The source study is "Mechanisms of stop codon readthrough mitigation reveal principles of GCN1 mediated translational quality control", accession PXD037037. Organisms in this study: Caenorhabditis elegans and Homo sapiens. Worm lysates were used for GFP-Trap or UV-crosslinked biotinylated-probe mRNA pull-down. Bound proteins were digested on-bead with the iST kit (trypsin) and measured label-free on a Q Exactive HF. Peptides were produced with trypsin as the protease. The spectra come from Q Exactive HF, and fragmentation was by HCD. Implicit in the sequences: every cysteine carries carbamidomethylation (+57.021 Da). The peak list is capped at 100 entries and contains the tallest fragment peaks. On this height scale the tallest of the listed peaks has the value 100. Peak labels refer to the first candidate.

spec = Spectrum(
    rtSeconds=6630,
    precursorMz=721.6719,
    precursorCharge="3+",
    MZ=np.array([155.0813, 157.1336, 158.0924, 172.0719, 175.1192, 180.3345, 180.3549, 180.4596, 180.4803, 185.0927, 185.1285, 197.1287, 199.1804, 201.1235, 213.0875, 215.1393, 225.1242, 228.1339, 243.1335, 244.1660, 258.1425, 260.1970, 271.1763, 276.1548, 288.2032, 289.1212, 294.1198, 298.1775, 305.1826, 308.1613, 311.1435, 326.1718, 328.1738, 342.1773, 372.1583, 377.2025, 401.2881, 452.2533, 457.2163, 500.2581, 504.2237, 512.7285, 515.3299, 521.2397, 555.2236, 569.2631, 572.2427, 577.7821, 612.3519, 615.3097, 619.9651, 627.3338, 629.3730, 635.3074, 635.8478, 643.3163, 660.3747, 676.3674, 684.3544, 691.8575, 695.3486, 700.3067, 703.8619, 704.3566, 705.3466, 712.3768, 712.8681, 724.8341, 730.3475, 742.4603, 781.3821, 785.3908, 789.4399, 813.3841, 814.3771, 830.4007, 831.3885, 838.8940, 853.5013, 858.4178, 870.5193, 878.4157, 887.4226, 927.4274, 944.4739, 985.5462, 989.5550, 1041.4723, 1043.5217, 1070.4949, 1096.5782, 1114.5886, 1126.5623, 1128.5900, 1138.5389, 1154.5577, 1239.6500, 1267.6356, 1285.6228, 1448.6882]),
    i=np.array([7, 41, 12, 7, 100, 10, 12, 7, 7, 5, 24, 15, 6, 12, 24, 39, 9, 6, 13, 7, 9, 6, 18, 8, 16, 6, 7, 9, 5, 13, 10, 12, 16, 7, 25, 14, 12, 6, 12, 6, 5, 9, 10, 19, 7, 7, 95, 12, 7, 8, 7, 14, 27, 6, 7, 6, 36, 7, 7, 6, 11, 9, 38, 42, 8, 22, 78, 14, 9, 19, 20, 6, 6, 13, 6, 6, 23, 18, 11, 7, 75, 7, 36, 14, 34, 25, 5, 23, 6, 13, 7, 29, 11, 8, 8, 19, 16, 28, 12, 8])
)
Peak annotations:
276.1548  y(2) +EK
377.2025  y(3) +T
704.3566  y(6) +PTE
1138.5389  y(9) +YRD
1285.6228  y(10) +F
643.3163  y(10)^2
1448.6882  y(11) +Y
724.8341  y(11)^2
781.3821  y(12)^2 +L
838.8940  y(13)^2 +D
887.4226  y(14)^2 +P
243.1335  b(2) +EI
258.1425  y(2)-H2O
878.4157  y(14)-H2O^2
225.1242  b(2)-H2O
326.1718  b(3)-CH4SO
372.1583  b(3)-H2O
215.1393  a(2)
Hits:
1. EIM(ox)PDLYFYRDPTETEK | 0.99
Mods: oxidation on M3 | Molecular formula: C97H143N21O33S | Precursor error: +2.8 ppm | Matched intensity: 18% | Backbone bonds with an ion: 10 of 16 | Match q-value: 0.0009 | Protein: Small ribosomal subunit protein uS2 (rps-0, P46769) | Precursor neutral mass: 2161.994 Da | Order not fixed by the main ion series: E1-I2, Y9-D11, P12-E14, E16-K17